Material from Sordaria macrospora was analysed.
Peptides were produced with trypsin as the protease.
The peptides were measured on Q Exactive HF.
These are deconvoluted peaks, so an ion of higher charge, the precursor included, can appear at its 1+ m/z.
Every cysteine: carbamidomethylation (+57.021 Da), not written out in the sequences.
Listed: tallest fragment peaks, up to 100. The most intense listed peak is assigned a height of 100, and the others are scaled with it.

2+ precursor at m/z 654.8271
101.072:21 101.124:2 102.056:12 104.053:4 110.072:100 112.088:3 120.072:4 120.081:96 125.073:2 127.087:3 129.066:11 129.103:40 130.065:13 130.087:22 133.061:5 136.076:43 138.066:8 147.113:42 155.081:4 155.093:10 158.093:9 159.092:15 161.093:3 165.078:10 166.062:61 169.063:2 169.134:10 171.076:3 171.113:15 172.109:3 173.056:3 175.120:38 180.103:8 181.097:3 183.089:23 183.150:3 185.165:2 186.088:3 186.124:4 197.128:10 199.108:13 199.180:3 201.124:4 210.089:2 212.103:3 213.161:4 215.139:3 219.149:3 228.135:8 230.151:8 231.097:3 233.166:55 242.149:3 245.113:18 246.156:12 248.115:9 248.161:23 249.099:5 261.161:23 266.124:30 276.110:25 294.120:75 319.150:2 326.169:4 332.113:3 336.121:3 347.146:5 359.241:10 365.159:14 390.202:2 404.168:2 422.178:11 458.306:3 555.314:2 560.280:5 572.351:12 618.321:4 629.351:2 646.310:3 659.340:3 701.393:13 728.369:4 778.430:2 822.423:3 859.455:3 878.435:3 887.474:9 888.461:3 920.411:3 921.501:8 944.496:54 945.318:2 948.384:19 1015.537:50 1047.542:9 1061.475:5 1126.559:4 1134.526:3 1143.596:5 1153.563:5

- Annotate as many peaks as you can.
  175.12 -> y1 +R | 246.16 -> y2 +A | 359.24 -> y3 +L | 458.31 -> y4 +V | 572.35 -> y5 +N | 701.39 -> y6 +E | 887.47 -> y7 +W | 944.50 -> y8 +G | 1015.54 -> y9 +A | 1143.60 -> y10 +Q | 166.06 -> b1 +(fo)-H | 294.12 -> b2 +Q | 365.16 -> b3 +A | 422.18 -> b4 +G | 1134.53 -> b10 | 158.09 -> y1-NH3 | 1126.56 -> y10-NH3 | 276.11 -> b2-H2O | 347.15 -> b3-H2O | 404.17 -> b4-H2O | 138.07 -> a1 | 266.12 -> a2 | 646.31 -> p-NH3++ | 129.07 -> internal-AG | 185.17 -> internal-VL-CO | 213.16 -> internal-VL | 101.07 -> imm. Q | 102.06 -> imm. E | 110.07 -> imm. H | 112.09 -> imm. R-NH3 | 159.09 -> imm. W

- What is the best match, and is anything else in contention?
    (fo)-HQAGWENVLAR - 90%

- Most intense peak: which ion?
  m/z 110.072 is due to imm. H, that is, the immonium ion of histidine.

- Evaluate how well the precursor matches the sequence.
  The theoretical value, m/z 654.8258, yields a relative error of +2.0 ppm.

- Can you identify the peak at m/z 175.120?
  What appears at m/z 175.120 is y1, namely the last residue (R), charge 1+.

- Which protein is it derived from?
  Saccharopine dehydrogenase [NAD(+), L-lysine-forming] (SMACR_02849, A0A8S8ZV45), residues 213 to 223.